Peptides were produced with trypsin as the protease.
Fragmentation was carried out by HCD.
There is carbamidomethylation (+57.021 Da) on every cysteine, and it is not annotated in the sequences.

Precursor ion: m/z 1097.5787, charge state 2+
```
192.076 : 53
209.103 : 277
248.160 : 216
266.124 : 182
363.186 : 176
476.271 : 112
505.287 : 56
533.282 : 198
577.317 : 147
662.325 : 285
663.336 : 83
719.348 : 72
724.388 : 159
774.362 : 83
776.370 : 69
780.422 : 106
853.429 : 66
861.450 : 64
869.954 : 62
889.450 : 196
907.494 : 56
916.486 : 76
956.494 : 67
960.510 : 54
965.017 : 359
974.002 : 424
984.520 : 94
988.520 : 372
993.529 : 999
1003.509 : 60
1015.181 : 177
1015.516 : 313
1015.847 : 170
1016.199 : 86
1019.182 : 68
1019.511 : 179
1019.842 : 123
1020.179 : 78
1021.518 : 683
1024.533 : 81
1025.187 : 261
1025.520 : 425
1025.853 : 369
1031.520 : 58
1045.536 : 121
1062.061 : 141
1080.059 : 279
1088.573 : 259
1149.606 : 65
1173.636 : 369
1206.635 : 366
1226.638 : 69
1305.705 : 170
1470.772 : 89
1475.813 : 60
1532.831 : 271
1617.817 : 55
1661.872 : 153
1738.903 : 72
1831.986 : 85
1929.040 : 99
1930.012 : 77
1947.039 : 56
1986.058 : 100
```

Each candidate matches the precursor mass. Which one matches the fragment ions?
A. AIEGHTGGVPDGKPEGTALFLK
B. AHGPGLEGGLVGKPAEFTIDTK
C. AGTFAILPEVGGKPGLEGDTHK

B
Tally of matched b and y ions: 2 for A, 33 for B and 2 for C.

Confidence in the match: very high
Interpreted peaks:
- b2, 209.10
- y2, 248.16
- b3, 266.12
- y3, 363.19
- y4, 476.27
- a6, 505.29
- b6, 533.28
- y5, 577.32
- b7, 662.33
- b8, 719.35
- y6, 724.39
- b9, 776.37
- y7, 853.43
- b10, 889.45
- b19 2+, 916.49
- y19 2+, 965.02
- b20 2+, 974.00
- y20-H2O 2+, 984.52
- b11, 988.52
- y20 2+, 993.53
- y9-H2O, 1003.51
- b21-H2O 2+, 1015.52
- y9, 1021.52
- b21 2+, 1024.53
- b12, 1045.54
- y21 2+, 1062.06
- precursor-H2O 2+, 1088.57
- y10, 1149.61
- b13, 1173.64
- y11, 1206.64
- y12, 1305.71
- b16, 1470.77
- y14, 1475.81
- y15, 1532.83
- y16, 1661.87
- b19, 1831.99
- y19, 1929.04
- y20, 1986.06